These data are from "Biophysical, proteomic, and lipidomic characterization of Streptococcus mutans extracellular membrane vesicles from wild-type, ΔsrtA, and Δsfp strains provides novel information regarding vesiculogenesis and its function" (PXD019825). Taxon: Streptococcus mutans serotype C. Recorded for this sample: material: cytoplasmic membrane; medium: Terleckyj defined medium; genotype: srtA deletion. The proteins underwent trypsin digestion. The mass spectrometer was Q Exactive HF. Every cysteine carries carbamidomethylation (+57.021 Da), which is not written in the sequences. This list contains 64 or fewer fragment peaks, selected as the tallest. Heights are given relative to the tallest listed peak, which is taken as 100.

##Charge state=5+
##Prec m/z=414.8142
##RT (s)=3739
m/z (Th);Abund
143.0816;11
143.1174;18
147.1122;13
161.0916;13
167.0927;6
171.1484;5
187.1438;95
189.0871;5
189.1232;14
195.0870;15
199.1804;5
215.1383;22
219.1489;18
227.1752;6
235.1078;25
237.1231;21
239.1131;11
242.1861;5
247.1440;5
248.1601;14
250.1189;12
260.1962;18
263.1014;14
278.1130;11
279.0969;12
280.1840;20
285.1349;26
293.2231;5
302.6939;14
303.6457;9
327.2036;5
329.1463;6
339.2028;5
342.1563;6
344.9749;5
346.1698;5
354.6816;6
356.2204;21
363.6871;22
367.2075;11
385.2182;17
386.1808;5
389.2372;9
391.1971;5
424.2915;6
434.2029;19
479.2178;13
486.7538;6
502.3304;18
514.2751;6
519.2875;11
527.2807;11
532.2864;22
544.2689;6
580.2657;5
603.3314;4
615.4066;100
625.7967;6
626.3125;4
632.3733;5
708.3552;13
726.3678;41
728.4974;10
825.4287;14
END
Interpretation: LKNYLSTYDFVGHFHTK - confident
Modified residues: none | Chemical formula: C98H140N24O26 | Calculated mass: 2069.0371 Da | Precursor mass error: -1.2 ppm | Cleavages seen: 12 of 16 | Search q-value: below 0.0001 | From protein: Rhamnosyltransferase (rgpF, Q840W3) | Taxon: Streptococcus mutans | Neutral mass: 2069.035 Da
Assigned peaks:
m/z 726.37: y6
m/z 532.29: y4
m/z 363.69: y6^2
m/z 385.22: y3
m/z 825.43: y7
m/z 248.16: y2
m/z 708.36: y6-H2O
m/z 147.11: y1
m/z 519.29: b4
m/z 367.21: y3-H2O
m/z 514.28: y4-H2O
m/z 625.80: y10^2
m/z 544.27: y9^2
m/z 342.16: int(GHF)
m/z 486.75: y8^2
m/z 354.68: y6-H2O^2
m/z 242.19: b2
m/z 339.20: b3-NH3
m/z 391.20: int(NYL)
m/z 386.18: int(FHT)
m/z 632.37: b5